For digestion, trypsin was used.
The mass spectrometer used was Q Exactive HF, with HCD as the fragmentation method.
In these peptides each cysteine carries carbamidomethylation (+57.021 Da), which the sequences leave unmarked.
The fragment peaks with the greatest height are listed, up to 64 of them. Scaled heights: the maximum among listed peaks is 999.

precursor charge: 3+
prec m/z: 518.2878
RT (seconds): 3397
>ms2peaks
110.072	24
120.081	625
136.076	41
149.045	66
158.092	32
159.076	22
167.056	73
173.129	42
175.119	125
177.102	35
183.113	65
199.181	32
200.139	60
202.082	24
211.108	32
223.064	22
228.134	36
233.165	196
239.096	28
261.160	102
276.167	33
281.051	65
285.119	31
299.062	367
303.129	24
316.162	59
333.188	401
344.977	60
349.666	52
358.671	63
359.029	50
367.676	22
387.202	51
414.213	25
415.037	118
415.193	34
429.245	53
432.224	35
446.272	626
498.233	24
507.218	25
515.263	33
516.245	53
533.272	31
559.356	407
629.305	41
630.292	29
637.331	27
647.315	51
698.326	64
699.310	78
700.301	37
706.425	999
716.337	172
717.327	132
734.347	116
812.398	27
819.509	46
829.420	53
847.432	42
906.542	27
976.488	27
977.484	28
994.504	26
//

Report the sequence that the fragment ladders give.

The neutral mass of the precursor (m/z 518.2878, 3+) is 1551.842 Da.

Start at 19.018 (water plus a proton) and follow the y series from the C-terminus:
y1 175.119: +156.101 = R
y2 276.167: +101.048 = T
y3 333.188: +57.021 = G
y4 446.272: +113.084 = L/I
y5 559.356: +113.084 = L/I
y6 706.425: +147.069 = F
y7 819.509: +113.084 = L/I
y8 906.542: +87.033 = S
The whole peptide (MH+) lies 646.31 above the last y ion, matching residues not identified by this step

Start at 1.007 (a proton) and follow the b series from the N-terminus:
b2 228.134: +227.127 = possibly A + R, or L/I + N, or Q + V
b4 432.224: +204.090 = possibly F + G
b5 533.272: +101.048 = T
b6 647.315: +114.043 = N
b7 734.347: +87.032 = S
b8 847.432: +113.085 = L/I
b9 994.504: +147.072 = F

From these steps alone: {227.127}{204.090}TNSLFLLGTR. Leu and Ile weigh the same, so both are written L.

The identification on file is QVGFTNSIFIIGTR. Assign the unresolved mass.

The gap of 227.127 is QV, calculated 227.127.
The gap of 204.090 is GF, calculated 204.090.
Peptide mass: 1551.841 Da (calculated).

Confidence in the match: 99%
Peak identities:
y1 175.119
y2 276.167
y3 333.188
y4 446.272
y5 559.356
y6 706.425
y7 819.509
y8 906.542
b2 228.134
b4 432.224
b5 533.272
b6 647.315
b7 734.347
b8 847.432
b9 994.504
y1-NH3 158.092
y3-NH3 316.162
y4-NH3 429.245
b2-NH3 211.108
b4-H2O 414.213
b4-NH3 415.193
b5-H2O 515.263
b5-NH3 516.245
b6-H2O 629.305
b6-NH3 630.292
b7-H2O 716.337
b7-NH3 717.327
b8-H2O 829.420
b9-H2O 976.488
a2 200.139
int. GT 159.076
int. NS 202.082
int. IF-CO 233.165
int. IF 261.160
int. TNS-H2O 285.119
int. TNS 303.129
imm F 120.081
b9-H2O M+1 977.484